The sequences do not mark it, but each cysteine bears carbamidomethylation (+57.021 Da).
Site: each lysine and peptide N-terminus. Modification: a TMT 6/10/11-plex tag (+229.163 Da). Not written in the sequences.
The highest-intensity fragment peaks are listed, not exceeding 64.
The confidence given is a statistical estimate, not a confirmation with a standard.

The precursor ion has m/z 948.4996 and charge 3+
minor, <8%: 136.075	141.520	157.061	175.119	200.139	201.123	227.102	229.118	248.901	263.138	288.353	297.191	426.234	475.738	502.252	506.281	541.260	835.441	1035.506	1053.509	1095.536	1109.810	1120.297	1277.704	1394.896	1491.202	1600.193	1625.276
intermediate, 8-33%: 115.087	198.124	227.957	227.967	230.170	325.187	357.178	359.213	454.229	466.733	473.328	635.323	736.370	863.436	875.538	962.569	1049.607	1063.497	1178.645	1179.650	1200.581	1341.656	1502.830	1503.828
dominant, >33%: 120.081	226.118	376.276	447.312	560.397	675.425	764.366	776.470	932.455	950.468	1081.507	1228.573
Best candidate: EFEEVSMFLPQVESSVTDLAK [confident, 99%]
Molecular formula: C122[13C]8H205N25[15N]2O41S
Precursor mass error: +1.9 ppm
Explained intensity: 85%
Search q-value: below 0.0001
Interpreted peaks: Imm-F 120.081, internal PQ-CO 198.124, internal VT 201.123, internal PQ 226.118, internal EV 229.118, tag ion 230.170, internal PQV 325.187, internal QVE 357.178, b1 359.213, y1 376.276, y2 447.312, internal PQVE 454.229, b2 506.281, internal PQVES 541.260, y3 560.397, b3 635.323, y4 675.425, a4 736.370, b4 764.366, y5 776.470, a5 835.441, b5 863.436, y6 875.538, b6-H2O 932.455, b6 950.468, y7 962.569, y8 1049.607, a7 1053.509, b7-H2O 1063.497, b7 1081.507, y9 1178.645, y9 iso1 1179.650, a8 1200.581, b8 1228.573, y10 1277.704, b9 1341.656, y12 1502.830, y12 iso1 1503.828

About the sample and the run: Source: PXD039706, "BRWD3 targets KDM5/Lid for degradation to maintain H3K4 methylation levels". organism=Drosophila melanogaster. Experimental condition: material: embryos; time: 18-24 h after egg laying; extract: anti-HA immunoprecipitation; mixed conditions: BRWD3-HA IP and Oregon-R control IP, 3 replicates each. Peptides were produced with trypsin as the protease. The measurements used Orbitrap Fusion as the mass spectrometer and HCD for fragmentation.